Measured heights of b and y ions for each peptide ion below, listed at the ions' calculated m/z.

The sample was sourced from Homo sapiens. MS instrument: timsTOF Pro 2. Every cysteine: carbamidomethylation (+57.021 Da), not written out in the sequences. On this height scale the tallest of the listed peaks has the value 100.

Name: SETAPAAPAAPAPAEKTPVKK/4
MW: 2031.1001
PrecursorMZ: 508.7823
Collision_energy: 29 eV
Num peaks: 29
275.208 53 y2
318.130 13 b3
374.276 16 y3
389.167 24 b4
471.329 49 y4
486.219 25 b5
499.306 100 y9++
534.824 18 y10++
557.257 23 b6
572.377 18 y5
583.351 92 y11++
618.869 41 y12++
628.294 5 b7
654.388 14 y13++
700.472 19 y6
702.914 38 y14++
725.346 6 b8
738.433 19 y15++
773.951 18 y16++
796.384 13 b9
822.478 1 y17++
829.514 18 y7
867.421 12 b10
900.551 6 y8
997.604 41 y9
1068.641 13 y10
1165.694 11 y11
1236.731 9 y12
1475.858 13 y15

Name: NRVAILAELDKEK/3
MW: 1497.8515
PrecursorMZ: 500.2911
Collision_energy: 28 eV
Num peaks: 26
271.151 14 b2
276.155 11 y2
277.674 20 b5++
316.684 4 y5++
369.735 17 b7++
370.220 15 b3
381.206 14 y6++
404.250 11 y3
416.724 17 y7++
434.256 17 b8++
441.257 45 b4
473.266 17 y8++
519.277 23 y4
554.341 100 b5
565.327 16 y10++
632.361 27 y5
667.425 29 b6
676.880 20 b12++
738.462 9 b7
761.404 55 y6
832.441 48 y7
867.505 21 b8
945.525 9 y8
980.589 13 b9
1095.616 10 b10
1129.646 8 y10

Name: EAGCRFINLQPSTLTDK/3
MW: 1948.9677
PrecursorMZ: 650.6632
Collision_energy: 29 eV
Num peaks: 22
363.187 15 y3
381.206 35 y7++
474.721 32 b8++
476.271 13 y4
501.777 30 y9++
531.263 23 b9++
574.240 12 b5
577.319 16 y5
595.293 47 b10++
664.351 13 y6
687.335 16 b12++
721.309 16 b6
761.404 100 y7
834.393 15 b7
846.941 18 y14++
875.451 20 y15++
889.463 16 y8
948.436 13 b8
1002.547 27 y9
1061.520 29 b9
1116.589 12 y10
1189.578 16 b10

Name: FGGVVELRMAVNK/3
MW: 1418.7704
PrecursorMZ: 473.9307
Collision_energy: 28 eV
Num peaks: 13
261.156 85 y2
262.119 58 b3
361.187 88 b4
530.303 100 y9++
579.837 75 y10++
608.348 87 y11++
636.858 97 y12++
718.403 67 y6
831.487 69 y7
960.530 94 y8
1059.598 50 y9
1060.561 61 b10
1158.666 77 y10

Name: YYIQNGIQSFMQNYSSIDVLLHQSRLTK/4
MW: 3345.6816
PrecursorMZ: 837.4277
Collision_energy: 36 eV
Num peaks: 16
440.218 33 b3
568.277 37 b4
655.383 52 y11++
711.925 53 y12++
739.341 56 b6
755.441 34 y13++
798.957 55 y14++
852.425 61 b7
869.495 18 y7
880.489 42 y15++
937.510 58 y16++
1001.539 48 y17++
1067.516 27 b9
1140.594 100 y19++
1184.110 52 y20++
1345.625 18 b11

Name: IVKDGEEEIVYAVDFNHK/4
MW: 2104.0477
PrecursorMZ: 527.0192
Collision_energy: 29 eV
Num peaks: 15
513.303 13 b5
545.283 55 y4
546.777 70 y9++
603.319 87 y10++
638.327 29 b11++
642.346 71 b6
660.310 100 y5
759.378 31 y6
771.388 63 b7
830.416 8 y7
900.431 96 b8
993.479 52 y8
1013.515 42 b9
1092.547 20 y9
1112.583 62 b10

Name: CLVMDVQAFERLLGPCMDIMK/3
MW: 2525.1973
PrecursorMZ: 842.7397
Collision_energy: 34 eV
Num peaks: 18
274.122 77 b2
373.190 72 b3
476.208 100 y8++
504.231 65 b4
506.264 48 y4
619.258 82 b5
731.863 71 b12++
731.864 87 y12++
788.405 70 b13++
805.399 78 y13++
846.385 92 b7
904.946 67 y15++
917.422 52 b8
951.410 71 y8
1011.994 71 y17++
1077.514 89 y18++
1127.049 79 y19++
1177.578 64 y10

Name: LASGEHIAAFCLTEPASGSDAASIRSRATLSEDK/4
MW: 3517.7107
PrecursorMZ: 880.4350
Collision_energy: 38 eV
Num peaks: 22
329.182 18 b4
579.274 60 b11++
635.816 46 b12++
686.340 50 b13++
708.367 36 b7
750.861 51 b14++
779.405 4 b8
799.388 76 b15++
810.421 36 y15++
834.906 26 b16++
850.442 28 b9
882.448 69 y17++
925.964 61 y18++
961.482 100 y19++
997.510 19 b10
1010.009 55 y20++
1074.530 50 y21++
1125.054 30 y22++
1157.541 40 b11
1261.611 36 y24++
1462.725 44 y28++
1500.715 38 b14

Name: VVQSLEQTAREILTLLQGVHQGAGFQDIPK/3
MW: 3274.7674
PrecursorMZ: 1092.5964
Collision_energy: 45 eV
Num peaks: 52
244.166 53 y2
327.203 46 b3
357.250 73 y3
414.235 57 b4
472.277 41 y4
527.319 27 b5
599.304 51 y11++
600.335 11 y5
621.328 55 b11++
648.838 46 y12++
656.361 43 b6
677.349 26 y13++
677.870 97 b12++
734.412 23 b13++
741.378 96 y14++
747.404 26 y6
784.420 29 b7
784.936 36 b14++
797.920 8 y15++
804.425 43 y7
841.478 36 b15++
854.462 52 y16++
875.462 21 y8
898.020 27 b16++
904.986 40 y17++
932.484 15 y9
956.505 34 b9
962.049 28 b17++
990.560 33 b18++
1018.070 30 y19++
1040.094 31 b19++
1060.542 44 y10
1108.624 35 b20++
1172.653 53 b21++
1197.601 16 y11
1201.164 47 b22++
1236.682 25 b23++
1241.648 44 b11
1246.685 33 y23++
1265.193 24 b24++
1296.670 19 y12
1310.714 28 y24++
1338.727 19 b25++
1353.691 8 y13
1354.733 8 b12
1375.235 36 y25++
1402.756 36 b26++
1431.777 38 y26++
1460.270 100 b27++
1467.817 11 b13
1481.750 23 y14
1516.812 62 b28++

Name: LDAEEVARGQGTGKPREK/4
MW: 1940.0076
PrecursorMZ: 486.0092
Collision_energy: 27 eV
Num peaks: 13
276.155 62 y2
357.716 98 y6++
529.309 65 y4
558.241 37 b5
642.860 47 y12++
657.309 21 b6
657.404 36 y5
692.394 40 y13++
714.426 59 y6
756.916 100 y14++
815.473 35 y7
821.437 44 y15++
872.495 19 y8